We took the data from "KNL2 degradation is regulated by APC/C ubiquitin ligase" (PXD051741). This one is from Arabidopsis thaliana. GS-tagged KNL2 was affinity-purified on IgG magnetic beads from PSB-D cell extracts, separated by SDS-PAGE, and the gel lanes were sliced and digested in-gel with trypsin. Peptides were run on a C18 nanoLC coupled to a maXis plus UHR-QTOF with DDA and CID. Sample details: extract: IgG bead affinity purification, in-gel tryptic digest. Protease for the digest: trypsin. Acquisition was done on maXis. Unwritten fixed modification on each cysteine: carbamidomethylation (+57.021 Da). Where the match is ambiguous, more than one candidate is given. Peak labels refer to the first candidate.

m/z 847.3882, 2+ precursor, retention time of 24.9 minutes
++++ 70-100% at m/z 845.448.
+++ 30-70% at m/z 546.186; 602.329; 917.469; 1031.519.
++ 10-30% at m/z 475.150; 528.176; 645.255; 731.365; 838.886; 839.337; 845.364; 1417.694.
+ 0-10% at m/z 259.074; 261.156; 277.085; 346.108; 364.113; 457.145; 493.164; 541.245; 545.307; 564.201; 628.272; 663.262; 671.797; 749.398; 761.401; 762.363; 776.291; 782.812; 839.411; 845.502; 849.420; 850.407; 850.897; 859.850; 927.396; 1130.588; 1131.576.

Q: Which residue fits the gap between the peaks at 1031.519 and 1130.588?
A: Measured gap 99.069 versus residue mass 99.068: a match to valine (V).

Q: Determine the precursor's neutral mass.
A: 1692.762 Da, i.e. (m/z − 1.00728) × 2.

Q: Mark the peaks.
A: 261.156 is y2, 545.307 is y6, 602.329 is y7, 731.365 is y8, 917.469 is y10, 1031.519 is y11, 1130.588 is y12, 1417.694 is y15, 277.085 is b2, 364.113 is b3, 493.164 is b4, 564.201 is b5, 663.262 is b6, 259.074 is b2-H2O, 346.108 is b3-H2O, 475.150 is b4-H2O, 546.186 is b5-H2O, 645.255 is b6-H2O, 838.886 is precursor-NH3++

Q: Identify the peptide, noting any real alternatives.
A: EM[Oxidation]SEAVNSVEGGGAVNK - 99%

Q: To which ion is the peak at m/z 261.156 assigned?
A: m/z: 261.156 | Ion: y2 | Description: the last 2 residues (NK), charge 1+

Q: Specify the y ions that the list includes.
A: y2, y6, y7, y8, y10, y11, y12 and y15.

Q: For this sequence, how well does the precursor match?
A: The calculated value is m/z 847.3885, and the resulting error is -0.4 ppm.